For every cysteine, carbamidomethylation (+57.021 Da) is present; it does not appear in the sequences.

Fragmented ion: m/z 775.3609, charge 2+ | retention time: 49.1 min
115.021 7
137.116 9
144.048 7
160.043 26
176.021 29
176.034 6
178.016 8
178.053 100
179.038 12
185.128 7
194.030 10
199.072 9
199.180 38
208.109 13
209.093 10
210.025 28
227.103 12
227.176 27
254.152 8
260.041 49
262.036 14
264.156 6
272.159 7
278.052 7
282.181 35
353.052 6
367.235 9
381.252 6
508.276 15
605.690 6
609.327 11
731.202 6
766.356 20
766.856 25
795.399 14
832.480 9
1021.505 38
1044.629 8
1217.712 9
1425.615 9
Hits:
#1 QPSSEPEWTPEPR[+10.0083], probability 99%
Modified residues: a heavy SILAC label on R13 | Chemical formula: C61[13C]6H98N14[15N]4O24 | Explained intensity: 28% | Protein match: Protein PRRC2B (PRRC2B, Q5JSZ5) | Protein positions: 911-923 | Organism: Homo sapiens | Measured neutral mass: 1548.707 Da
Ion assignments: 1021.505 y8, 282.181 y2, 766.856 precursor-NH3 2+, 766.356 precursor-H2O 2+, 508.276 y4, 795.399 y6, 208.109 b2-H2O, 609.327 y5, 209.093 b2-NH3, 185.128 y1

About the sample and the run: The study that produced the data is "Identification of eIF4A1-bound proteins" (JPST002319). This one is from Homo sapiens. Sample details: strain: HEK293; material: cells; extract: streptavidin pulldown; silac mix: light naive cells vs heavy SBP-tagged eIF4A1-expressing cells. Cleavage enzyme: trypsin. Run on Q Exactive.